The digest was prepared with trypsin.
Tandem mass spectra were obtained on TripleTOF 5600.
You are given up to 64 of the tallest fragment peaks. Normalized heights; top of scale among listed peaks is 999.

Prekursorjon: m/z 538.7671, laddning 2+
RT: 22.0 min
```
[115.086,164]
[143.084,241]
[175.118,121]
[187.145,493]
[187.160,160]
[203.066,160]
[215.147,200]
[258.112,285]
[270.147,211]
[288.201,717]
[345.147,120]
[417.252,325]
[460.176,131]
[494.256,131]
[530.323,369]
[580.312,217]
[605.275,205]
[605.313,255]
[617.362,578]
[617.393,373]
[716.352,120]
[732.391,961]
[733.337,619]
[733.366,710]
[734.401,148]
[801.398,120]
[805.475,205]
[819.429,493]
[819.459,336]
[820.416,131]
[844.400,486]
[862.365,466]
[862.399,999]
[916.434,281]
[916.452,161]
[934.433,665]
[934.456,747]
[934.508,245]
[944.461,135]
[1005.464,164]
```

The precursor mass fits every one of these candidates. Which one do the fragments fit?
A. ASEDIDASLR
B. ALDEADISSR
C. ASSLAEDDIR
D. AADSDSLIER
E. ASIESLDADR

It's D: AADSDSLIER. Matching b and y ions: 3 for A, 2 for B, 3 for C, 12 for D and 3 for E.

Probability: 0.99
Matched peaks: 175.118 [y1], 417.252 [y3], 530.323 [y4], 617.362 [y5], 732.391 [y6], 819.429 [y7], 934.456 [y8], 1005.464 [y9], 143.084 [b2], 258.112 [b3], 345.147 [b4], 460.176 [b5], 801.398 [y7-H2O], 916.434 [y8-H2O], 494.256 [y9-H2O^2], 115.086 [a2]